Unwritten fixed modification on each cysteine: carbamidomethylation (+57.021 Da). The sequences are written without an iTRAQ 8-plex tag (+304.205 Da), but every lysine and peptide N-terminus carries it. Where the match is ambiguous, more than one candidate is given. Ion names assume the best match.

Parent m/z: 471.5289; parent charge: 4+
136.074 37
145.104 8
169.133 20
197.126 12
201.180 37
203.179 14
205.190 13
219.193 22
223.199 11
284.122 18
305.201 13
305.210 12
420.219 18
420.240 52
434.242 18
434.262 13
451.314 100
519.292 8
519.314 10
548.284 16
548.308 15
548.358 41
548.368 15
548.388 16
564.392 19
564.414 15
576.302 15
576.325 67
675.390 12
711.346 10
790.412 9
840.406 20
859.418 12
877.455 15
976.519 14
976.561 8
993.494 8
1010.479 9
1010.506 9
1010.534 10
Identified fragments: y1 +K 451.314, y2 +P 548.368, b1 +D 420.240, b2 +V 519.314, b3 +G 576.325, b4 +V 675.390, b5 +N[Deamidated] 790.412, b6 +S 877.455, b7 +V 976.519, tag ion 305.210
Assignment: DVGVN[Deamidated]SVVLFPK [near certain]
Modifications: deamidation on N5; Chemical formula: C73[13C]14H143N19[15N]2O24; Precursor error: -8.5 ppm; Intensity explained: 39%

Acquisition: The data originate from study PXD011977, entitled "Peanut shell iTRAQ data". The sample material stems from Arachis hypogaea. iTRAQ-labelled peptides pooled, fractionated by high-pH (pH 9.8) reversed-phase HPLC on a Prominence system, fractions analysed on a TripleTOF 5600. Experimental condition: run type: fraction series; material: shell; extract: high-pH reversed-phase peptide fraction; itraq channels: mixed treatment conditions. Digestion enzyme: trypsin. The instrument was TripleTOF 5600.